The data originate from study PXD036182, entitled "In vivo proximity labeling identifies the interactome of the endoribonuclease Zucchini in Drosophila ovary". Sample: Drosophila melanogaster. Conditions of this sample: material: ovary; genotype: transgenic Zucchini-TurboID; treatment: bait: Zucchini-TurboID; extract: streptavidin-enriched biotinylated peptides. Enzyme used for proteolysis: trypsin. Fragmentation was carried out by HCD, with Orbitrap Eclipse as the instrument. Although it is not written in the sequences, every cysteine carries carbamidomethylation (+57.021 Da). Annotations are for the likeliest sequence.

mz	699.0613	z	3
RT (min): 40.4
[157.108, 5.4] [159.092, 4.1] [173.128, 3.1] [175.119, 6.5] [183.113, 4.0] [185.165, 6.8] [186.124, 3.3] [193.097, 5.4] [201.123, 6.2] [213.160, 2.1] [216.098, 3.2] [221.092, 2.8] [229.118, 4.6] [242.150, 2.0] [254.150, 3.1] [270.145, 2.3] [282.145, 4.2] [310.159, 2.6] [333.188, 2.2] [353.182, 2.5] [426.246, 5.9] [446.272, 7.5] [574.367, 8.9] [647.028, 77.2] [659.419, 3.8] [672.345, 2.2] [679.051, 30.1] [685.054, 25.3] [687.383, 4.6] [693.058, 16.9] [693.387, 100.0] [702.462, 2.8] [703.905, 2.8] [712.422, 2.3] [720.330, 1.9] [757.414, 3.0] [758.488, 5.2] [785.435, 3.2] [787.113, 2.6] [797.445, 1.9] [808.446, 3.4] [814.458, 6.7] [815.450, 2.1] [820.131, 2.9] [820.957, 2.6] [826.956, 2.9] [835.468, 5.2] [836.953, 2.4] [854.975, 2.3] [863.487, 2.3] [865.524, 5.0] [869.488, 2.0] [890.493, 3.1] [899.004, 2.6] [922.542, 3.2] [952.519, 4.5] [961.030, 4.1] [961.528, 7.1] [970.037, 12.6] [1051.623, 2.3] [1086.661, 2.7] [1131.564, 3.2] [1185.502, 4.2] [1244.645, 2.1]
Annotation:
ion	m/z
y1 +R	175.119
y4 +PPG	426.246
y12++	712.422
b3 +[-17.0265]-QAV	282.145
b4 +A	353.182
b6 +YR	672.345
b10	1131.564
b11 +L	1244.645
b13++ +LR	757.414
b14++ +R	835.468
b17++ +PPG	961.030
y1-H2O	157.108
y12-NH3++	703.905
y14-NH3++	863.487
y15-NH3++	899.004
b14-NH3++	826.956
b17-NH3++	952.519
a3	254.150
precursor-H2O+++	693.058
precursor-NH3+++	693.387
int AVA	242.150
b17++ 13C	961.528
Match: [-17.0265]-QAVAYRQMSLLLRRPPGR (90%)
Modifications: cyclisation to pyroglutamate on the N-terminus | Calculated mass: 2094.1633 Da | Matched intensity: 40% | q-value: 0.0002 | Protein: ATP synthase subunit alpha, mitochondrial (blw, P35381) | Location: 316-333 | Stretches of unproven order: Q1-V3, Y5-R6, Q7-L10, L12-R13, P15-G17